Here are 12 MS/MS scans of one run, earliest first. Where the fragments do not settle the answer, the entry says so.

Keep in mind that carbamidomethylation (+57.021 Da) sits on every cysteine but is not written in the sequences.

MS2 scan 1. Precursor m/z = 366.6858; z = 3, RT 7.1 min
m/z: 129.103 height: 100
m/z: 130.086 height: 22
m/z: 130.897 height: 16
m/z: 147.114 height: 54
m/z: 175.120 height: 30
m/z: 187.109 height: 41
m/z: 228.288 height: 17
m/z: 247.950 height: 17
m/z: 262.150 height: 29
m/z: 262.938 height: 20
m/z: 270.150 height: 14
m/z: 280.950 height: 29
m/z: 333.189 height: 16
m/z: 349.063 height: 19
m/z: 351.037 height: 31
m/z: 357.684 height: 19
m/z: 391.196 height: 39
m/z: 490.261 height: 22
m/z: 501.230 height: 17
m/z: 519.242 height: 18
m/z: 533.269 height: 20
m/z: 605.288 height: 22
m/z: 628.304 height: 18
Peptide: not identified

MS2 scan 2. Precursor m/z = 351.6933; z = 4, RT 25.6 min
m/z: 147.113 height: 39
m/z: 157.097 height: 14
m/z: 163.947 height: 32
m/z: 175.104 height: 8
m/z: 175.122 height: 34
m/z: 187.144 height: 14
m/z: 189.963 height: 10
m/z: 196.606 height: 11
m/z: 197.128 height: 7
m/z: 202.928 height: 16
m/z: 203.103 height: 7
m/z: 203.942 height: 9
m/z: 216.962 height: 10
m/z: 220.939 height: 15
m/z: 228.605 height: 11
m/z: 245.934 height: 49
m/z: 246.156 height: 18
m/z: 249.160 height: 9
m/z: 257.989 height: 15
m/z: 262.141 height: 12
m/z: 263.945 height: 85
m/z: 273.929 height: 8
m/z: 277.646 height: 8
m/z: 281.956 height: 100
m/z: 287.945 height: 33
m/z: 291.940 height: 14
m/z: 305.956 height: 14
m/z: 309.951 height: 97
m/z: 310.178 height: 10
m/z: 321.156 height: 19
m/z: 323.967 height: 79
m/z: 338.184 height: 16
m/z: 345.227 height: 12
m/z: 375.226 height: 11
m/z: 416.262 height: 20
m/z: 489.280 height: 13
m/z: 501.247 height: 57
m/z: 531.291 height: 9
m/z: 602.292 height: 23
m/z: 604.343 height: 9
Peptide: no reliable match

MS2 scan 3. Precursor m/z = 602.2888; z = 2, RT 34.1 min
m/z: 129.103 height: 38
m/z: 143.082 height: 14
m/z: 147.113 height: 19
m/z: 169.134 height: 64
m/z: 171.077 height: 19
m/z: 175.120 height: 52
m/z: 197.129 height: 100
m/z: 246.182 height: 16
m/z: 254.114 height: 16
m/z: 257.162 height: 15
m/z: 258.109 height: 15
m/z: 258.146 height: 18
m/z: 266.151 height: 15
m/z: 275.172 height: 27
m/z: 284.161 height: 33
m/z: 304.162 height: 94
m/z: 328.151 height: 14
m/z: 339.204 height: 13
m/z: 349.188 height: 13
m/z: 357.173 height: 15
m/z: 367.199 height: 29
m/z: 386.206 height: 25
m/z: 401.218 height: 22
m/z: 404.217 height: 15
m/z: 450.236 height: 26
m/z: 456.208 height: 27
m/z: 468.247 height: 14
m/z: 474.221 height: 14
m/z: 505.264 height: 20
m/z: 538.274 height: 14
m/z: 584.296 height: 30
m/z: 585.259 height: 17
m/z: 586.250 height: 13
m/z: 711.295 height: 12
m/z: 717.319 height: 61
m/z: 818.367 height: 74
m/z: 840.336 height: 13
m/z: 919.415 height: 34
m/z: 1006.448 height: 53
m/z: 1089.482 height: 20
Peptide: not identified

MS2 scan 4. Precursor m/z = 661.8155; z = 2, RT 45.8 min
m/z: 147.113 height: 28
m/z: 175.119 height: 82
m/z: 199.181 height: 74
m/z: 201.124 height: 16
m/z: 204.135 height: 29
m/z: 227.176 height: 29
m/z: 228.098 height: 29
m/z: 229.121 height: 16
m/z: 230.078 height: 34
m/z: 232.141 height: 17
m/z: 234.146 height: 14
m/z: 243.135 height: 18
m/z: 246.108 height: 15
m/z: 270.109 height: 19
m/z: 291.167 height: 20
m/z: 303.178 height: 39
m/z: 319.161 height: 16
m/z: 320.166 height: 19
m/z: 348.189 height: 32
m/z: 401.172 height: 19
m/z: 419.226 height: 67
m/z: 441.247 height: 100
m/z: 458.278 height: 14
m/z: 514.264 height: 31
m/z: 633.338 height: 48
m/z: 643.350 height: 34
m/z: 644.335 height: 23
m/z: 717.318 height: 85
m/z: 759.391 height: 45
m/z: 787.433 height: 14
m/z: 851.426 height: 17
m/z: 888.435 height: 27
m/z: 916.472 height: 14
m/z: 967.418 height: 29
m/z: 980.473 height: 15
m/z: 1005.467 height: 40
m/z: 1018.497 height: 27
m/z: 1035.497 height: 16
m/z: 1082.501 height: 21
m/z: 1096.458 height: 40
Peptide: GTEFEGGIYHGR
How sure: 0.75
Next best: something else - 0.25
Fragment annotation:
m/z: 147.113 height: 28 annotation: ?
m/z: 175.119 height: 82 annotation: y1
m/z: 199.181 height: 74 annotation: ?
m/z: 201.124 height: 16 annotation: ?
m/z: 204.135 height: 29 annotation: ?
m/z: 227.176 height: 29 annotation: ?
m/z: 228.098 height: 29 annotation: ?
m/z: 229.121 height: 16 annotation: ?
m/z: 230.078 height: 34 annotation: ?
m/z: 232.141 height: 17 annotation: y2
m/z: 234.146 height: 14 annotation: ?
m/z: 243.135 height: 18 annotation: ?
m/z: 246.108 height: 15 annotation: ?
m/z: 270.109 height: 19 annotation: b3-H2O
m/z: 291.167 height: 20 annotation: ?
m/z: 303.178 height: 39 annotation: ?
m/z: 319.161 height: 16 annotation: ?
m/z: 320.166 height: 19 annotation: ?
m/z: 348.189 height: 32 annotation: ?
m/z: 401.172 height: 19 annotation: ?
m/z: 419.226 height: 67 annotation: ?
m/z: 441.247 height: 100 annotation: ?
m/z: 458.278 height: 14 annotation: ?
m/z: 514.264 height: 31 annotation: ?
m/z: 633.338 height: 48 annotation: ?
m/z: 643.350 height: 34 annotation: ?
m/z: 644.335 height: 23 annotation: ?
m/z: 717.318 height: 85 annotation: ?
m/z: 759.391 height: 45 annotation: y7
m/z: 787.433 height: 14 annotation: ?
m/z: 851.426 height: 17 annotation: ?
m/z: 888.435 height: 27 annotation: y8
m/z: 916.472 height: 14 annotation: ?
m/z: 967.418 height: 29 annotation: ?
m/z: 980.473 height: 15 annotation: ?
m/z: 1005.467 height: 40 annotation: ?
m/z: 1018.497 height: 27 annotation: ?
m/z: 1035.497 height: 16 annotation: y9
m/z: 1082.501 height: 21 annotation: ?
m/z: 1096.458 height: 40 annotation: ?

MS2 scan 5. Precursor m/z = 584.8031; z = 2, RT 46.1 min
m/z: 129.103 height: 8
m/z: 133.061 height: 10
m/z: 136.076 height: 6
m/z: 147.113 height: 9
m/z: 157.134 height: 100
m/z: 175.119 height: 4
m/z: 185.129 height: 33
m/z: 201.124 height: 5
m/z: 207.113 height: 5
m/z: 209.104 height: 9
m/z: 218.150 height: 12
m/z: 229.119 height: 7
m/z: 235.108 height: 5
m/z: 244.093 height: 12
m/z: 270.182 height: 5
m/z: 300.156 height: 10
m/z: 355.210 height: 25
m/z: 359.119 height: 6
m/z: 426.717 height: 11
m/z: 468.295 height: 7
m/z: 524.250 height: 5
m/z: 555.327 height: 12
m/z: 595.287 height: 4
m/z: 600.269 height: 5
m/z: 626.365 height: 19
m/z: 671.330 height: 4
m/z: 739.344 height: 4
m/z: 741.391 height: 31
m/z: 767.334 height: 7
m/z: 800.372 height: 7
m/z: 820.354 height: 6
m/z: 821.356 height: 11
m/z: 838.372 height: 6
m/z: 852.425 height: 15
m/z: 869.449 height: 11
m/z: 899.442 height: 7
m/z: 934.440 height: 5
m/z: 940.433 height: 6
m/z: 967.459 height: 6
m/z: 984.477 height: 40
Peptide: unassigned

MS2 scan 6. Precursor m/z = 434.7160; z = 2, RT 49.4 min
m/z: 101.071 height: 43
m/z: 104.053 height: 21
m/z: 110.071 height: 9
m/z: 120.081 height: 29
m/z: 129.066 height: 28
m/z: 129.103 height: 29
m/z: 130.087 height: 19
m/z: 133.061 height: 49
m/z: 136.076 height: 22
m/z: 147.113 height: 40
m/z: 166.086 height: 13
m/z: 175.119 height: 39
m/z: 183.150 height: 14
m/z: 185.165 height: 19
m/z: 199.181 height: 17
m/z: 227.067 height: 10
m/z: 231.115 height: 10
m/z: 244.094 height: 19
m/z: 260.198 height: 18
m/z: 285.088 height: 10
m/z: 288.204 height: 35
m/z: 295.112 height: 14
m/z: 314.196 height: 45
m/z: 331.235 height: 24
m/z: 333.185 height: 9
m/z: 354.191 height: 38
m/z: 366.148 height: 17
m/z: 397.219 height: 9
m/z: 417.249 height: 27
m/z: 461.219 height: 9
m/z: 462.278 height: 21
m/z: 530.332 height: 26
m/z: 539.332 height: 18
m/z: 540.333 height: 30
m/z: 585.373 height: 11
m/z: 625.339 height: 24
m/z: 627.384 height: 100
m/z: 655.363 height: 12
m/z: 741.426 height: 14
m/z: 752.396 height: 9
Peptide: DQYMALK
How sure: 0.90
Fragment annotation:
m/z: 101.071 height: 43 annotation: imm. Q
m/z: 104.053 height: 21 annotation: imm. M
m/z: 110.071 height: 9 annotation: ?
m/z: 120.081 height: 29 annotation: ?
m/z: 129.066 height: 28 annotation: ?
m/z: 129.103 height: 29 annotation: y1-H2O
m/z: 130.087 height: 19 annotation: y1-NH3
m/z: 133.061 height: 49 annotation: ?
m/z: 136.076 height: 22 annotation: imm. Y
m/z: 147.113 height: 40 annotation: y1
m/z: 166.086 height: 13 annotation: ?
m/z: 175.119 height: 39 annotation: ?
m/z: 183.150 height: 14 annotation: ?
m/z: 185.165 height: 19 annotation: ?
m/z: 199.181 height: 17 annotation: ?
m/z: 227.067 height: 10 annotation: b2-NH3
m/z: 231.115 height: 10 annotation: ?
m/z: 244.094 height: 19 annotation: b2
m/z: 260.198 height: 18 annotation: y2
m/z: 285.088 height: 10 annotation: ?
m/z: 288.204 height: 35 annotation: ?
m/z: 295.112 height: 14 annotation: ?
m/z: 314.196 height: 45 annotation: ?
m/z: 331.235 height: 24 annotation: y3
m/z: 333.185 height: 9 annotation: ?
m/z: 354.191 height: 38 annotation: ?
m/z: 366.148 height: 17 annotation: YMA internal
m/z: 397.219 height: 9 annotation: ?
m/z: 417.249 height: 27 annotation: ?
m/z: 461.219 height: 9 annotation: ?
m/z: 462.278 height: 21 annotation: y4
m/z: 530.332 height: 26 annotation: ?
m/z: 539.332 height: 18 annotation: ?
m/z: 540.333 height: 30 annotation: ?
m/z: 585.373 height: 11 annotation: ?
m/z: 625.339 height: 24 annotation: y5
m/z: 627.384 height: 100 annotation: ?
m/z: 655.363 height: 12 annotation: ?
m/z: 741.426 height: 14 annotation: ?
m/z: 752.396 height: 9 annotation: ?

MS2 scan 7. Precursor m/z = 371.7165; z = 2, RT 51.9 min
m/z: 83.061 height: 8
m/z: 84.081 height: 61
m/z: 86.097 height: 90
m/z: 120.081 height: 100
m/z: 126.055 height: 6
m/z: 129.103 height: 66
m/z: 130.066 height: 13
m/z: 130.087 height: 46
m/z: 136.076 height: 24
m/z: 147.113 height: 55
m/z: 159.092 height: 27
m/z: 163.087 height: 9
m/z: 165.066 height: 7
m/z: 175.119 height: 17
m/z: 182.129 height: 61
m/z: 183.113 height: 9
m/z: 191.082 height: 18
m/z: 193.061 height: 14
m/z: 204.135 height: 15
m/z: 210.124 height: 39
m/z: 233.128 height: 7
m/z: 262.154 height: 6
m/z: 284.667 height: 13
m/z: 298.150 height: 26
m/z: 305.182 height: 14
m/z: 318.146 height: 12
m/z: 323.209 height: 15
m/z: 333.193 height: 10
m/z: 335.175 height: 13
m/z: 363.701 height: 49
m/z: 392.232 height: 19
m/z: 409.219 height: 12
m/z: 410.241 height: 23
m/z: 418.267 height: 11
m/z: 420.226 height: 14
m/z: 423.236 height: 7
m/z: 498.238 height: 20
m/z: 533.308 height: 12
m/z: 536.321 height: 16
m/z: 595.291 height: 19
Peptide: unidentified

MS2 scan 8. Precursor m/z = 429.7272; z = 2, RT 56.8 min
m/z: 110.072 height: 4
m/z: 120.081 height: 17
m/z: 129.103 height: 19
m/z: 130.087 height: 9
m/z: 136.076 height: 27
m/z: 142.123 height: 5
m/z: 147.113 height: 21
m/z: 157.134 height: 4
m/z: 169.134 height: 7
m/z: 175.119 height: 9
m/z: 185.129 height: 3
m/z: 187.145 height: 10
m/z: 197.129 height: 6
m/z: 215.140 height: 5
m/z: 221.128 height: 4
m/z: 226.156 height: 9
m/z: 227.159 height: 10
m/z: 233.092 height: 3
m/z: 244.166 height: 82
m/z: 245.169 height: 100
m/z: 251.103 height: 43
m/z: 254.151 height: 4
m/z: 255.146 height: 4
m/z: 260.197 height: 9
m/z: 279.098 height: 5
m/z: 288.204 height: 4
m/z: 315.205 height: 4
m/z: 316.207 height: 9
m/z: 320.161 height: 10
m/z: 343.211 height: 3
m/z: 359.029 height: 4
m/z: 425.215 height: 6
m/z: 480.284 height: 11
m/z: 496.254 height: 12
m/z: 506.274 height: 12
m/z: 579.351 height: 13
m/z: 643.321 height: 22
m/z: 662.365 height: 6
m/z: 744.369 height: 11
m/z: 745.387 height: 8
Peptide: unassigned

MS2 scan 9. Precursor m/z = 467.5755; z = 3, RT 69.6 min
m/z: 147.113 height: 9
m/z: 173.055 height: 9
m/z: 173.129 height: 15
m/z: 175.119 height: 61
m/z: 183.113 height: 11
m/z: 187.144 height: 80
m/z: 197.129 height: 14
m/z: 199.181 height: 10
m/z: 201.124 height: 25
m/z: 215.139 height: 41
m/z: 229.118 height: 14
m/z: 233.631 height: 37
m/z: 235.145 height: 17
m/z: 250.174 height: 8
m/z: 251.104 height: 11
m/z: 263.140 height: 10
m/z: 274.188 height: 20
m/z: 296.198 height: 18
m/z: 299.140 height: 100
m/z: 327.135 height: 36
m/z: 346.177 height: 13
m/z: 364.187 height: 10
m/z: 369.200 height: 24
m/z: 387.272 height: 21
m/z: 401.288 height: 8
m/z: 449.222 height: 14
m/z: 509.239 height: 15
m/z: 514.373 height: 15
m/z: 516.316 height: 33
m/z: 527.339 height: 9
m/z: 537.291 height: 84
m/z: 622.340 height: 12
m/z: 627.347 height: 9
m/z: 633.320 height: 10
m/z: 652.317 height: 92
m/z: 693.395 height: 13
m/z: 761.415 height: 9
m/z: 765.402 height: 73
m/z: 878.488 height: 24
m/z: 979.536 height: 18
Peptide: TIDYFKEELSR
How sure: 0.65
Next best: something else - 0.35
Fragment annotation:
m/z: 147.113 height: 9 annotation: ?
m/z: 173.055 height: 9 annotation: ?
m/z: 173.129 height: 15 annotation: ?
m/z: 175.119 height: 61 annotation: y1
m/z: 183.113 height: 11 annotation: ?
m/z: 187.144 height: 80 annotation: a2
m/z: 197.129 height: 14 annotation: b2-H2O
m/z: 199.181 height: 10 annotation: ?
m/z: 201.124 height: 25 annotation: ?
m/z: 215.139 height: 41 annotation: b2
m/z: 229.118 height: 14 annotation: ?
m/z: 233.631 height: 37 annotation: ?
m/z: 235.145 height: 17 annotation: ?
m/z: 250.174 height: 8 annotation: ?
m/z: 251.104 height: 11 annotation: ?
m/z: 263.140 height: 10 annotation: ?
m/z: 274.188 height: 20 annotation: ?
m/z: 296.198 height: 18 annotation: ?
m/z: 299.140 height: 100 annotation: ?
m/z: 327.135 height: 36 annotation: ?
m/z: 346.177 height: 13 annotation: ?
m/z: 364.187 height: 10 annotation: ?
m/z: 369.200 height: 24 annotation: ?
m/z: 387.272 height: 21 annotation: ?
m/z: 401.288 height: 8 annotation: ?
m/z: 449.222 height: 14 annotation: b7++
m/z: 509.239 height: 15 annotation: ?
m/z: 514.373 height: 15 annotation: ?
m/z: 516.316 height: 33 annotation: ?
m/z: 527.339 height: 9 annotation: ?
m/z: 537.291 height: 84 annotation: ?
m/z: 622.340 height: 12 annotation: ?
m/z: 627.347 height: 9 annotation: ?
m/z: 633.320 height: 10 annotation: y5
m/z: 652.317 height: 92 annotation: ?
m/z: 693.395 height: 13 annotation: ?
m/z: 761.415 height: 9 annotation: y6
m/z: 765.402 height: 73 annotation: ?
m/z: 878.488 height: 24 annotation: ?
m/z: 979.536 height: 18 annotation: ?

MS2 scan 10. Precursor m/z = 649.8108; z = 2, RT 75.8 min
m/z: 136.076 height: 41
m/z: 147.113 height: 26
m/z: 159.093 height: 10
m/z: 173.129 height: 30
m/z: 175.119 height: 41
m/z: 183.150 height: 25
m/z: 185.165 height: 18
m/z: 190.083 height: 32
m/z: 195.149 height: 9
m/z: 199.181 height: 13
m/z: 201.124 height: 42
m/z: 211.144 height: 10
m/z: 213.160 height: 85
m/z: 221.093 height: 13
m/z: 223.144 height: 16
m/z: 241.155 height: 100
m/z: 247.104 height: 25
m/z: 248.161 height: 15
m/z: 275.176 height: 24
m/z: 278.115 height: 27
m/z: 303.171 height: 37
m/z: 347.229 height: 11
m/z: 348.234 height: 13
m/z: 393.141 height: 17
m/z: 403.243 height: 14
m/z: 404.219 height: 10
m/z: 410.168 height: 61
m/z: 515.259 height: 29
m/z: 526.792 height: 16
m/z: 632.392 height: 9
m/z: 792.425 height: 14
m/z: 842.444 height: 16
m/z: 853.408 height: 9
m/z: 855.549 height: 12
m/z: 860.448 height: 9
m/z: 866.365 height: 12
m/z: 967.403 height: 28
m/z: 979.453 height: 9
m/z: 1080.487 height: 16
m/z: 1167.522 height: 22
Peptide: none found

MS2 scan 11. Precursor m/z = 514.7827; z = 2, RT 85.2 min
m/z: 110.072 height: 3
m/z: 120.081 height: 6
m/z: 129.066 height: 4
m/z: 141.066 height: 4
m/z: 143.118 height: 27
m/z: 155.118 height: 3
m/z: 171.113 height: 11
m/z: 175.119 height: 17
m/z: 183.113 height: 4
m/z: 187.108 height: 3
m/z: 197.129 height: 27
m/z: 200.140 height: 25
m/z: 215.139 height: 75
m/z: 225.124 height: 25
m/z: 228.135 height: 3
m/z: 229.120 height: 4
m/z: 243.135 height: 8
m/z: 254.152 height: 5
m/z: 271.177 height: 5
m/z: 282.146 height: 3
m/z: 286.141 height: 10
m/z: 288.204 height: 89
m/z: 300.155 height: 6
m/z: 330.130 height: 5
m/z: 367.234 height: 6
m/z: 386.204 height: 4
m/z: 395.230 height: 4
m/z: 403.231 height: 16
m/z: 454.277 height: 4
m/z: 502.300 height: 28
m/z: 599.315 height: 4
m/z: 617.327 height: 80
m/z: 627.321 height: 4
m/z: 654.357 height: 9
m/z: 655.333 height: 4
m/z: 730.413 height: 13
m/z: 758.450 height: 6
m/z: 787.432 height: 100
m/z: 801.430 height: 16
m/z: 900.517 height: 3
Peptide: QVRQDNLR
How sure: 0.80
Next best: something else - 0.20
Fragment annotation:
m/z: 110.072 height: 3 annotation: ?
m/z: 120.081 height: 6 annotation: ?
m/z: 129.066 height: 4 annotation: ?
m/z: 141.066 height: 4 annotation: ?
m/z: 143.118 height: 27 annotation: ?
m/z: 155.118 height: 3 annotation: ?
m/z: 171.113 height: 11 annotation: ?
m/z: 175.119 height: 17 annotation: y1
m/z: 183.113 height: 4 annotation: ?
m/z: 187.108 height: 3 annotation: ?
m/z: 197.129 height: 27 annotation: ?
m/z: 200.140 height: 25 annotation: a2
m/z: 215.139 height: 75 annotation: ?
m/z: 225.124 height: 25 annotation: ?
m/z: 228.135 height: 3 annotation: b2
m/z: 229.120 height: 4 annotation: ?
m/z: 243.135 height: 8 annotation: ?
m/z: 254.152 height: 5 annotation: ?
m/z: 271.177 height: 5 annotation: y2-NH3
m/z: 282.146 height: 3 annotation: ?
m/z: 286.141 height: 10 annotation: ?
m/z: 288.204 height: 89 annotation: y2
m/z: 300.155 height: 6 annotation: ?
m/z: 330.130 height: 5 annotation: ?
m/z: 367.234 height: 6 annotation: ?
m/z: 386.204 height: 4 annotation: ?
m/z: 395.230 height: 4 annotation: ?
m/z: 403.231 height: 16 annotation: ?
m/z: 454.277 height: 4 annotation: ?
m/z: 502.300 height: 28 annotation: ?
m/z: 599.315 height: 4 annotation: ?
m/z: 617.327 height: 80 annotation: ?
m/z: 627.321 height: 4 annotation: b5
m/z: 654.357 height: 9 annotation: ?
m/z: 655.333 height: 4 annotation: ?
m/z: 730.413 height: 13 annotation: ?
m/z: 758.450 height: 6 annotation: ?
m/z: 787.432 height: 100 annotation: ?
m/z: 801.430 height: 16 annotation: y6
m/z: 900.517 height: 3 annotation: ?
Apparently also in the isolation window: ELGLDVDLR/2 at m/z 515.28, with b2 243.135, b3 300.155, y3 403.231, y4 502.300, y5 617.327, y6 730.413, y7 787.432, y8 900.517

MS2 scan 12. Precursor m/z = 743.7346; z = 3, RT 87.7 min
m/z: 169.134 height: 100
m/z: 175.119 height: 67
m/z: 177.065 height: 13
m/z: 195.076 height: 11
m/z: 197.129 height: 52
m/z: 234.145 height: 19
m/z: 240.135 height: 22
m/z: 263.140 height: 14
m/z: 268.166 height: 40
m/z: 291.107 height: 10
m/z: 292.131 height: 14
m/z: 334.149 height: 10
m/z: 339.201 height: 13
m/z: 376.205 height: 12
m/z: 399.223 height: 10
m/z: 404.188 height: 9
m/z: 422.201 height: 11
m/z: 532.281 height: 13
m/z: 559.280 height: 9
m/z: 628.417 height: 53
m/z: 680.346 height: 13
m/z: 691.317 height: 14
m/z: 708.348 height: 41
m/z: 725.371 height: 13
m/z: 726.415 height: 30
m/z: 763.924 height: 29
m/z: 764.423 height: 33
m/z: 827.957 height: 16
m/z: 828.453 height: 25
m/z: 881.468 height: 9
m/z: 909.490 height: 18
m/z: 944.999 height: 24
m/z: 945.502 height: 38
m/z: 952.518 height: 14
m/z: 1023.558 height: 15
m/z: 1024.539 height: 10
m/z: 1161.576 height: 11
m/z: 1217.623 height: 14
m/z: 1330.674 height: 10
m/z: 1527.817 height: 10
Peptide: no confident match

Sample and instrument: Organism of origin: Bombyx mori. Recorded for this sample: material: whole animal; time: pupa, day 3 post-pupation; stage: pupa. Digestion: trypsin. Precursors were fragmented using HCD; instrument: Orbitrap Exploris 480.